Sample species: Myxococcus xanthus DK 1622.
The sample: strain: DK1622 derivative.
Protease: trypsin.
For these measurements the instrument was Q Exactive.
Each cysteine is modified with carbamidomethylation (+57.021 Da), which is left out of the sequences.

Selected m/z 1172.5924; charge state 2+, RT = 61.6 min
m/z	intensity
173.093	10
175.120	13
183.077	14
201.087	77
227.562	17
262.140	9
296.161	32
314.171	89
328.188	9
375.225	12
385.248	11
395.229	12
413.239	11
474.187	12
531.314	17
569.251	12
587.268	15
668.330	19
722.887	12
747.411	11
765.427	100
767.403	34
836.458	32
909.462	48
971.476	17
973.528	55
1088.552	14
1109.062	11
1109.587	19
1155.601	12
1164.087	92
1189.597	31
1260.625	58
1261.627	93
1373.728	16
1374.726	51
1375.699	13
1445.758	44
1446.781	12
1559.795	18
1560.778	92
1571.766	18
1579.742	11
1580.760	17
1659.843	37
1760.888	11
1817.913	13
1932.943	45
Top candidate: EALVDGTVDAIATDHAPHGVLDK, 99%
PTMs: none | Formula: C101H162N28O36 | Error: -0.2 ppm | Cleavages seen: 15 of 22 | From protein: Dihydroorotase (pyrC, Q1D6L8) | Protein positions: 296-318 | Protein's organism: Myxococcus xanthus | Neutral mass: 2343.170 Da | Residues the ladder does not order: E1-A2, D5-V8, P17-H18, G19-V20, D22-K23
Fragment matches:
* 173.09 = a2+
* 183.08 = b2-H2O+
* 201.09 = b2+
* 262.14 = y2+
* 296.16 = b3-H2O+
* 314.17 = b3+
* 328.19 = int(LVD)
* 375.23 = y3+
* 385.25 = a4+
* 395.23 = b4-H2O+
* 413.24 = b4+
* 531.31 = y5+
* 668.33 = b7-H2O+
* 722.89 = y14++
* 747.41 = y7-H2O+
* 765.43 = y7+
* 767.40 = b8-H2O+
* 836.46 = y8+
* 971.48 = b10+
* 973.53 = y9+
* 1088.55 = y10+
* 1155.60 = b12+
* 1164.09 = precursor-NH3++
* 1189.60 = y11+
* 1260.63 = y12+
* 1373.73 = y13+
* 1559.80 = y15+
* 1579.74 = b16+